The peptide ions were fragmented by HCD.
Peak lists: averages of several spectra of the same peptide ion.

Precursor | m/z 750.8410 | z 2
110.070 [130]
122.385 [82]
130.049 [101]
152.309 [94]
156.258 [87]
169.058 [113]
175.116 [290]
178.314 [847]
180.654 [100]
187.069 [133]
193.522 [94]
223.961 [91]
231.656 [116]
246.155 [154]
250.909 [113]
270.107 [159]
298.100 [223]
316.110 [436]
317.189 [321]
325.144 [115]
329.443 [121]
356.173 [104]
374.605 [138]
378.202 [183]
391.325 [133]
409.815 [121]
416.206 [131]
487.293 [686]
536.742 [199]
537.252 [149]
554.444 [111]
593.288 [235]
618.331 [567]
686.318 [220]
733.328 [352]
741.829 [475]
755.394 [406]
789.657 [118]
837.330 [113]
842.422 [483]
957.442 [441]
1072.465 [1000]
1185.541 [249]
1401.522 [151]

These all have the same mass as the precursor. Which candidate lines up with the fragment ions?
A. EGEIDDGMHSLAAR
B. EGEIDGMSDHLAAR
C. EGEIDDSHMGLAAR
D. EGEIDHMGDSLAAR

C, peptide EGEIDDSHMGLAAR.

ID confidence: almost certain
Fragment assignments: 110.070 [Imm-H], 169.058 [b2-H2O], 175.116 [y1], 187.069 [b2], 246.155 [y2], 298.100 [b3-H2O], 316.110 [b3], 317.189 [y3], 378.202 [y7++], 487.293 [y5], 536.742 [y10++], 537.252 [y10++ iso1], 593.288 [y11++], 618.331 [y6], 686.318 [y13++], 741.829 [p-H2O++], 755.394 [y7], 842.422 [y8], 957.442 [y9], 1072.465 [y10], 1185.541 [y11]